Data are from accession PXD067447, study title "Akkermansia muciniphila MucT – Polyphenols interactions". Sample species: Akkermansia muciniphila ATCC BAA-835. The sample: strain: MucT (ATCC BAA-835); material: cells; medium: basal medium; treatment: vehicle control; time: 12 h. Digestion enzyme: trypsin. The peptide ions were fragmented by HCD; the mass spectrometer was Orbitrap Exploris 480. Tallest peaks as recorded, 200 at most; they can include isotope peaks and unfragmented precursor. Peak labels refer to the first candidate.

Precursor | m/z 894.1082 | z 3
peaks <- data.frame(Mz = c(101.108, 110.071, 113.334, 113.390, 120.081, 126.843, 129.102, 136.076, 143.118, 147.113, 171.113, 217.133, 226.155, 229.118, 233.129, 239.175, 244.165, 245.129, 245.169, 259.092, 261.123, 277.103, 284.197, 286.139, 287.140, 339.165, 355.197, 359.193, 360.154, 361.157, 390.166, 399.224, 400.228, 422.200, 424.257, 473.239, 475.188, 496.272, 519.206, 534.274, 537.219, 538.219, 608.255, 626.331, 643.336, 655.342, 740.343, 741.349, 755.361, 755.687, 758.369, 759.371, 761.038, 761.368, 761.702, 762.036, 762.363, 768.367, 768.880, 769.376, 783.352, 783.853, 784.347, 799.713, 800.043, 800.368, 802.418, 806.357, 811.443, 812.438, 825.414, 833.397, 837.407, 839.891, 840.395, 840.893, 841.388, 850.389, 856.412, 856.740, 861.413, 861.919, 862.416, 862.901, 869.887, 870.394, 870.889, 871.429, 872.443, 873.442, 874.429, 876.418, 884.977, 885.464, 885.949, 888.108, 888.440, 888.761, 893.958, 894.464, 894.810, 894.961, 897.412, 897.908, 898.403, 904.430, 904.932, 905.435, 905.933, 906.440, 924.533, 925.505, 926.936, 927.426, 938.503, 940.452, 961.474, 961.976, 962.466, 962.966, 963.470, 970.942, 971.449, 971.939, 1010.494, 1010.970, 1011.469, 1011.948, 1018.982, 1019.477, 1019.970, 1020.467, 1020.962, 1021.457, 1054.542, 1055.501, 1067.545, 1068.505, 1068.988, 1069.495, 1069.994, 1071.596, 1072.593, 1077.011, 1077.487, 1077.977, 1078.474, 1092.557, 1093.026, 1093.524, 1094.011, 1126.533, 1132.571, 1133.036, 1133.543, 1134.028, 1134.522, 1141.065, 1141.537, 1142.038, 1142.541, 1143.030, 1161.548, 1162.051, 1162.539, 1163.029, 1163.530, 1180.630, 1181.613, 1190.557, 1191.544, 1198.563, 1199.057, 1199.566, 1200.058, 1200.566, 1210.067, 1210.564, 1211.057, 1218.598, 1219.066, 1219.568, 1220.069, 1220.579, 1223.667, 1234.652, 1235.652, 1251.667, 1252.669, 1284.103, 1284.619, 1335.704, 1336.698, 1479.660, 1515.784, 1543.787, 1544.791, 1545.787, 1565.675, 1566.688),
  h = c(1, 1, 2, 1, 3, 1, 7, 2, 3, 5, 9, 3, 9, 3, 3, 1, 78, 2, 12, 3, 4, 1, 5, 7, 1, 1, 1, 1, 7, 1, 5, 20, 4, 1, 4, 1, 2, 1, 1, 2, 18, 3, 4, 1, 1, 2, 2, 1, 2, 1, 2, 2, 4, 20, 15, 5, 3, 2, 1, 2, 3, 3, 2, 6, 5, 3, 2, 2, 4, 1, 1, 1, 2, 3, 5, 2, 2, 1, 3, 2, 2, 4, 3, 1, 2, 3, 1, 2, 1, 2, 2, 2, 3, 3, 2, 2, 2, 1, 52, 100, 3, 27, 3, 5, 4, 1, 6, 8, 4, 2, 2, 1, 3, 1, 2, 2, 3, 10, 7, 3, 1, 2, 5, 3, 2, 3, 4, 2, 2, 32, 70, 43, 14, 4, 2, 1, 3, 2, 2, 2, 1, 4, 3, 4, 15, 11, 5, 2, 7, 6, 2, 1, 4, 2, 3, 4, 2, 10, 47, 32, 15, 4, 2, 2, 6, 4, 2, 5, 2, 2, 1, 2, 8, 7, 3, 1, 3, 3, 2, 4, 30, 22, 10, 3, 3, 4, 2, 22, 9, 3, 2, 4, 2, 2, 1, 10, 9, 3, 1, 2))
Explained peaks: y1 +K at 147.113 | y2 +P at 244.165 | y3 +D at 359.193 | y7 at 802.418 | y8 +A at 873.442 | y9 +H at 1010.494 | y10 +M at 1141.537 | y13²⁺ +THR at 768.367 | y15²⁺ +GE at 861.413 | y16²⁺ +S at 904.932 | y17²⁺ +L at 961.474 | y18²⁺ +D at 1018.982 | y20²⁺ +PF at 1141.065 | y21²⁺ +D at 1198.563 | b2 +LG at 171.113 | b3 +L at 284.197 | b4 +D at 399.224 | b5 +P at 496.272 | b6 +F at 643.336 | b7 +D at 758.369 | b19²⁺ at 1068.988 | b22²⁺ +LAD at 1218.598 | y1-H2O at 129.102 | y2-H2O at 226.155 | y8-NH3 at 856.412 | b11-H2O at 1126.533 | b14-NH3²⁺ at 761.368 | b22-NH3²⁺ at 1210.067 | a2 at 143.118 | precursor-NH3³⁺ at 888.108 | internal GLD at 286.139 | internal DPF at 360.154 | internal LDPF at 473.239 | imm K at 101.108 | imm H at 110.071 | imm F at 120.081 | y2 isotope at 245.169 | internal GLD isotope at 287.140 | internal DPF isotope at 361.157 | b4 isotope at 400.228 | b7 isotope at 759.371 | y15²⁺ isotope at 861.919 | y15²⁺ 2nd isotope at 862.416 | precursor-NH3³⁺ isotope at 888.440 | y16²⁺ isotope at 905.435 | y16²⁺ 2nd isotope at 905.933 | y16²⁺ 3rd isotope at 906.440 | y17²⁺ isotope at 961.976 | y18²⁺ isotope at 1019.477 | y18²⁺ 2nd isotope at 1019.970 | y18²⁺ 3rd isotope at 1020.467 | b19²⁺ isotope at 1069.495 | b19²⁺ 2nd isotope at 1069.994 | y10 isotope at 1142.541 | y21²⁺ isotope at 1199.057 | y21²⁺ 2nd isotope at 1199.566 | y21²⁺ 3rd isotope at 1200.058 | b22-NH3²⁺ isotope at 1210.564 | b22-NH3²⁺ 2nd isotope at 1211.057
Top hit: LGLDPFDLSGETHRMHAMQLADPK with an M+1 precursor (confidence 0.60); LGLDPFDLSGETHRMHAMQ[Deamidated]LADPK (confidence 0.20)
Taxon: Akkermansia muciniphila